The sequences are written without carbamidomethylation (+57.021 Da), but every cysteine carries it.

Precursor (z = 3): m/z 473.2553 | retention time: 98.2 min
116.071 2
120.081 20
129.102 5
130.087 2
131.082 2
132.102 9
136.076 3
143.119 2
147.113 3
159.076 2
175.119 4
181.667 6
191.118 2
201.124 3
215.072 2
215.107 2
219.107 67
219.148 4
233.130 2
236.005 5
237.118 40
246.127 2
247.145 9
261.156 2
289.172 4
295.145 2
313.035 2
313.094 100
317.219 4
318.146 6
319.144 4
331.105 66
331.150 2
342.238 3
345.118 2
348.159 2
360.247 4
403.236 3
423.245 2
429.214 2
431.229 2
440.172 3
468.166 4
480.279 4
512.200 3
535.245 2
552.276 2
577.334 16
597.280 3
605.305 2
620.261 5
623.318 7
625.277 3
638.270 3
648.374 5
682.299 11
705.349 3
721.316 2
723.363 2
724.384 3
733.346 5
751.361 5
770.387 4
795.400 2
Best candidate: KFFEAFAPYGLK (very high, 99%)
Modifications: none
Calculated mass: 1416.7442 Da
Mass error: -0.1 ppm
Matched intensity: 16%
Backbone bonds with an ion: 8 of 11
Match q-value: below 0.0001
Protein's organism: Mycobacterium tuberculosis
Order not shown by the fragments: K1-F3, G10-L11
Ion assignments: F immonium (120.081), y1-H2O (129.102), y1-NH3 (130.087), Y immonium (136.076), y1 (147.113), y5++ (289.172), y3 (317.219), b3 (423.245), y4 (480.279), b4 (552.276), y5 (577.334), b5-H2O (605.305), b5 (623.318), y6 (648.374), b6 (770.387)

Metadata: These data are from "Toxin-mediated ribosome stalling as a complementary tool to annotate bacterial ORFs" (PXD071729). The specimen is from Mycobacterium tuberculosis H37Rv. Proteins were proteolysed with trypsin. Measured on Orbitrap Eclipse.